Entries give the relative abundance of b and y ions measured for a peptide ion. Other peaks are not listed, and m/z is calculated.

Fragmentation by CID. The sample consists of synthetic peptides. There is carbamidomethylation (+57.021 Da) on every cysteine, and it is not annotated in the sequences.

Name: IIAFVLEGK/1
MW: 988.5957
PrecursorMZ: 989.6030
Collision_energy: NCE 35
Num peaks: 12
298.21 8 b3
333.18 11 y3
445.28 26 b4
446.26 74 y4
544.35 100 b5
545.33 44 y5
657.43 37 b6
692.40 65 y6
763.43 83 y7
786.48 47 b7
843.50 18 b8
876.52 7 y8

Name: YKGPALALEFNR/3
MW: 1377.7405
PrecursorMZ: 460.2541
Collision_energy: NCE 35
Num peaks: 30
175.10 2 b3²⁺
175.12 2 y1
218.62 1 y3²⁺
259.14 1 b5²⁺
283.14 4 y4²⁺
289.16 10 y2
292.17 8 b2
315.68 7 b6²⁺
339.68 42 y5²⁺
349.19 1 b3
351.20 34 b7²⁺
375.20 21 y6²⁺
407.74 100 b8²⁺
431.74 2 y7²⁺
436.23 86 y3
446.24 1 b4
467.26 1 y8²⁺
472.27 43 b9²⁺
517.28 4 b5
544.30 8 y10²⁺
545.80 11 b10²⁺
565.27 97 y4
602.82 3 b11²⁺
630.36 22 b6
678.36 32 y5
701.40 43 b7
749.39 7 y6
814.48 9 b8
862.48 1 y7
943.52 1 b9

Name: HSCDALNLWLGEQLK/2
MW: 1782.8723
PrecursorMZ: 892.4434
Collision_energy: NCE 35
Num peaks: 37
260.20 3 y2
385.13 4 b3
388.26 11 y3
437.25 1 y7²⁺
456.21 1 b8²⁺
493.79 1 y8²⁺
500.16 23 b4
517.30 5 y4
549.25 2 b9²⁺
571.19 18 b5
574.32 67 y5
605.79 3 b10²⁺
634.30 1 b11²⁺
642.87 1 y11²⁺
684.28 33 b6
687.40 65 y6
698.82 3 b12²⁺
700.38 1 y12²⁺
780.40 10 y13²⁺
798.32 24 b7
819.39 13 b14²⁺
823.91 6 y14²⁺
873.48 100 y7
911.40 50 b8
986.57 42 y8
1097.48 54 b9
1100.61 69 y9
1210.57 72 b10
1213.69 34 y10
1267.59 15 b11
1284.73 48 y11
1396.63 22 b12
1399.76 27 y12
1524.69 10 b13
1559.79 61 y13
1637.77 16 b14
1646.82 26 y14

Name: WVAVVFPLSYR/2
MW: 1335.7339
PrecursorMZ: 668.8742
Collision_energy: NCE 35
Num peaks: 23
286.15 30 b2
318.18 1 y5²⁺
338.18 2 y2
357.19 29 b3
425.21 3 y3
441.25 1 y7²⁺
456.26 46 b4
490.78 1 y8²⁺
526.30 3 y9²⁺
538.30 2 y4
555.33 51 b5
575.83 1 y10²⁺
635.35 42 y5
702.40 22 b6
782.42 96 y6
799.45 2 b7
881.49 100 y7
912.53 2 b8
980.56 26 y8
999.57 1 b9
1051.59 90 y9
1150.66 1 y10
1162.63 1 b10

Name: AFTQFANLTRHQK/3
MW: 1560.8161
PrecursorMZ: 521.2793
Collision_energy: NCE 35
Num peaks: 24
219.11 9 b2
275.17 1 y2
284.67 1 y4²⁺
320.16 3 b3
335.19 1 y5²⁺
412.23 1 y3
448.22 1 b4
448.76 13 y7²⁺
484.28 10 y8²⁺
557.81 22 y9²⁺
568.33 3 y4
575.80 1 b10²⁺
595.29 2 b5
621.84 9 y10²⁺
644.33 2 b11²⁺
666.32 1 b6
669.38 1 y5
672.36 100 y11²⁺
708.36 5 b12²⁺
780.37 1 b7
782.46 1 y6
893.45 1 b8
896.51 1 y7
994.50 1 b9

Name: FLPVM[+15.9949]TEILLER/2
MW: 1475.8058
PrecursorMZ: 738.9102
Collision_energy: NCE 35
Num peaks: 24
261.16 1 b2
304.16 1 y2
358.21 1 b3
417.25 2 y3
437.26 1 y7²⁺
457.28 1 b4
510.77 1 y8²⁺
530.33 2 y4
560.31 1 y9²⁺
604.32 1 b5
608.83 100 y10²⁺
643.41 1 y5
665.38 1 y11²⁺
705.36 1 b6
772.46 1 y6
834.41 1 b7
873.50 2 y7
947.49 1 b8
1020.54 3 y8
1060.57 1 b9
1119.61 1 y9
1173.66 1 b10
1216.66 9 y10
1302.70 1 b11

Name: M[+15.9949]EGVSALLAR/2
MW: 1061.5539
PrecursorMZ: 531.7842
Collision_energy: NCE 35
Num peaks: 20
175.12 3 y1
246.16 9 y2
272.18 1 y5²⁺
277.09 17 b2
334.11 13 b3
359.24 15 y3
365.23 1 y7²⁺
433.18 34 b4
458.27 1 y9²⁺
472.32 14 y4
520.21 4 b5
543.36 18 y5
591.24 4 b6
630.39 100 y6
704.33 6 b7
729.46 15 y7
786.48 55 y8
817.41 5 b8
888.45 3 b9
915.53 4 y9

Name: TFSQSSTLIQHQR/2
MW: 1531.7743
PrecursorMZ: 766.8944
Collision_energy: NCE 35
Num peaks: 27
249.12 7 b2
303.18 17 y2
336.16 7 b3
440.24 48 y3
448.26 3 y7²⁺
464.21 3 b4
535.29 8 y9²⁺
551.25 17 b5
568.30 98 y4
599.32 13 y10²⁺
638.28 6 b6
642.84 100 y11²⁺
679.84 2 b12²⁺
681.38 68 y5
716.37 10 y12²⁺
739.33 13 b7
794.46 32 y6
852.41 4 b8
895.51 35 y7
965.49 8 b9
982.54 52 y8
1069.57 52 y9
1093.55 4 b10
1197.63 9 y10
1230.61 19 b11
1284.67 11 y11
1358.67 18 b12

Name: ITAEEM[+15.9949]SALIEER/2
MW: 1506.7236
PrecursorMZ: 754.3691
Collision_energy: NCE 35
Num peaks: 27
215.14 1 b2
286.18 2 b3
304.16 24 y2
409.22 1 y7²⁺
415.22 15 b4
433.20 100 y3
544.26 8 b5
546.29 59 y4
547.26 10 y9²⁺
611.78 4 y10²⁺
647.30 53 y11²⁺
659.37 53 y5
691.30 13 b6
697.83 21 y12²⁺
730.41 25 y6
778.33 6 b7
817.44 43 y7
849.37 20 b8
962.45 37 b9
964.48 39 y8
1075.53 61 b10
1093.52 39 y9
1204.58 14 b11
1222.56 19 y10
1293.60 23 y11
1333.62 8 b12
1394.65 1 y12

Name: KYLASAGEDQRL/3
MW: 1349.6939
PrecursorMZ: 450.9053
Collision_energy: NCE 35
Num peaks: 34
132.10 1 y1
203.13 1 b3²⁺
208.63 2 y3²⁺
238.65 1 b4²⁺
266.15 17 y4²⁺
282.16 1 b5²⁺
288.20 12 y2
292.17 3 b2
317.68 8 b6²⁺
330.67 12 y5²⁺
346.19 28 b7²⁺
359.18 63 y6²⁺
394.70 19 y7²⁺
405.25 15 b3
410.71 80 b8²⁺
416.26 34 y3
438.21 18 y8²⁺
468.23 24 b9²⁺
473.73 9 y9²⁺
476.29 20 b4
530.28 2 y10²⁺
531.29 100 y4
532.26 35 b10²⁺
563.32 22 b5
610.31 52 b11²⁺
634.36 53 b6
660.33 21 y5
691.38 19 b7
717.35 20 y6
788.39 1 y7
820.42 9 b8
875.42 1 y8
935.45 1 b9
946.46 1 y9

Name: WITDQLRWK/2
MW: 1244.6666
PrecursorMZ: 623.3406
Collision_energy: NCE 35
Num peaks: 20
300.17 14 b2
333.19 8 y2
365.72 2 y5²⁺
401.22 4 b3
423.24 2 y6²⁺
457.25 1 b7²⁺
473.76 42 y7²⁺
489.29 13 y3
516.25 16 b4
530.30 14 y8²⁺
550.29 3 b8²⁺
602.38 16 y4
644.30 1 b5
730.44 47 y5
757.39 3 b6
845.46 16 y6
913.49 17 b7
946.51 100 y7
1059.59 4 y8
1099.57 10 b8